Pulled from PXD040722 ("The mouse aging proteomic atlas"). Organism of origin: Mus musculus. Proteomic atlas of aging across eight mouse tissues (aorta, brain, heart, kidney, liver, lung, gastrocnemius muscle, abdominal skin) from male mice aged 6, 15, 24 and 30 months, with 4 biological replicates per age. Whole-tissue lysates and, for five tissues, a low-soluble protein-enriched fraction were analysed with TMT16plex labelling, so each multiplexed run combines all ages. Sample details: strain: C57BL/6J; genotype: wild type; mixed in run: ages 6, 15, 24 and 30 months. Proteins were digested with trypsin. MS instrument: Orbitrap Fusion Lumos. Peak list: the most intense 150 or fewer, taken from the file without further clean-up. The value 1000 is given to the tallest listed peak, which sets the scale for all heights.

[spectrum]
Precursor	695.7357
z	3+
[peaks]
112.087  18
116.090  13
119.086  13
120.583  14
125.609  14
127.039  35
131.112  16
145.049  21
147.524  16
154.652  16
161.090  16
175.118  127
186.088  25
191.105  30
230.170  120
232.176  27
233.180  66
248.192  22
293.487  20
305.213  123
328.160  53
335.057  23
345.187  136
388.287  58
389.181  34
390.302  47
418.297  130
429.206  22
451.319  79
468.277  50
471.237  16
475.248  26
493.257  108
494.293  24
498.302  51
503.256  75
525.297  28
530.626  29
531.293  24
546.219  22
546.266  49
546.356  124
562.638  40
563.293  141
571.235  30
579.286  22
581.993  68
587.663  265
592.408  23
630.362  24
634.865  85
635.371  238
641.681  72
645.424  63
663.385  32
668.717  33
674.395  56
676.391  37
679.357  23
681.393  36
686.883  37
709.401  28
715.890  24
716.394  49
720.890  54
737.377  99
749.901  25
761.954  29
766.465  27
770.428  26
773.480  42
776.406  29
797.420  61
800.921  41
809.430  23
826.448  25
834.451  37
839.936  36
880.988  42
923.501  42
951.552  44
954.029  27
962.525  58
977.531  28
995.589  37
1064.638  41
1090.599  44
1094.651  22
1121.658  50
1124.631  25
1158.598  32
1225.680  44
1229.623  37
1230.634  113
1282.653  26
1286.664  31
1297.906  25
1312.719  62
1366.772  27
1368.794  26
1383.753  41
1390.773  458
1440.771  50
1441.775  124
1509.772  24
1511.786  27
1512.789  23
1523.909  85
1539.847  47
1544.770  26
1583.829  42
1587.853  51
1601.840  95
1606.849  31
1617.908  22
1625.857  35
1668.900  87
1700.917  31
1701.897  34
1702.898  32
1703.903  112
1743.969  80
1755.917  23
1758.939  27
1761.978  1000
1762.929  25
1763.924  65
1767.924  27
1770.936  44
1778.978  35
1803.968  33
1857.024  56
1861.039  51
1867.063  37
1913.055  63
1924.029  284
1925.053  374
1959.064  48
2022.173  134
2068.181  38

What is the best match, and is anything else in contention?
(+304.21)-LQVQSTEK(+304.21)PQYR - 99%

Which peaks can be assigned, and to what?
Imm-R-NH3 at 112.09, y1+ at 175.12, tag ion at 305.21, a1+ at 390.30, b1+ at 418.30, y5++ at 498.30, y4-NH3+ at 546.27, b2+ at 546.36, y4+ at 563.29, b3+ at 645.42, y9++ at 720.89, b8++ at 761.95, y10++ at 770.43, b4+ at 773.48, y11++ at 834.45, y5+ at 995.59, b7+ at 1090.60, y6+ at 1124.63, y7+ at 1225.68, y8+ at 1312.72, y9+ at 1440.77, y10+ at 1539.85

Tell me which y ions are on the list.
y1, y4, y5, y6, y7, y8, y9, y10 and y11.

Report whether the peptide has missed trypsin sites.
None.

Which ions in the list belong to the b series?
b1, b2, b3, b4, b7 and b8.

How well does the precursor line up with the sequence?
With a calculated m/z of 695.7365, the error comes to -1.1 ppm.